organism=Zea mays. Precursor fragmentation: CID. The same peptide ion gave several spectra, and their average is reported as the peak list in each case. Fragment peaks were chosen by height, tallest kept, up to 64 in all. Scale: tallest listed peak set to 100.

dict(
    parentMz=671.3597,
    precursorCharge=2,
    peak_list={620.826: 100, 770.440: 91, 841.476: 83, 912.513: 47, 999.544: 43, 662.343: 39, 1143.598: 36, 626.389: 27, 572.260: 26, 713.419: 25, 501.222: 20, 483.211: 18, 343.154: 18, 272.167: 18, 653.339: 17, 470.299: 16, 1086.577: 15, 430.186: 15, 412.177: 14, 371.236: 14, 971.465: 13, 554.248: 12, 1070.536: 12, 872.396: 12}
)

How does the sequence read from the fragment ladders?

The precursor at m/z 671.3597, charge 2+, has a neutral mass of 1340.705 Da.

y series, C-terminal end first, starting from the mass of water plus a proton (19.018):
y2 272.167: +253.149 = a gap that could be P + R
y3 371.236: +99.069 = V
y4 470.299: +99.063 = V
y? 626.389: +156.090 = a gap that could be R, or G + V
y? 713.419: +87.030 = S
y? 770.440: +57.021 = G
y? 841.476: +71.036 = A
y? 912.513: +71.037 = A
y? 999.544: +87.031 = S
y? 1086.577: +87.033 = S
y? 1143.598: +57.021 = G
Last y ion to MH+: 198.11 = a gap that could be P + T

The b ions, taken from the N-terminus, build up from a proton (1.007):
b? 343.154: +342.147 = an unread stretch
b? 430.186: +87.032 = S
b? 501.222: +71.036 = A
b? 572.260: +71.038 = A
b? 872.396: +300.136 = a gap that could be H + Y, or N + W
b? 971.465: +99.069 = V
b? 1070.536: +99.071 = V
Spacing between the final b ion and MH+ minus water: 253.17 = a gap that could be P + R

Combined: <gap 198.11>GSSAAGS<gap 156.090>VV<gap 253.149>. These steps give only the mass of each gap.

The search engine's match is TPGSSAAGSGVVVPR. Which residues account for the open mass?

198.11 = TP (calculated 198.100)
156.090 = GV (calculated 156.090)
253.149 = PR (calculated 253.154)
Total: 1340.705 Da calculated, 1340.705 Da from the precursor.

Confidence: very high
Ions assigned: 272.17 y2; 371.24 y3; 470.30 y4; 626.39 y6; 713.42 y7; 770.44 y8; 841.48 y9; 912.51 y10; 999.54 y11; 1086.58 y12; 1143.60 y13; 620.83 y14^2; 343.15 b4; 430.19 b5; 501.22 b6; 572.26 b7; 872.40 b11; 971.47 b12; 1070.54 b13; 412.18 b5-H2O; 483.21 b6-H2O; 554.25 b7-H2O; 662.34 precursor-H2O^2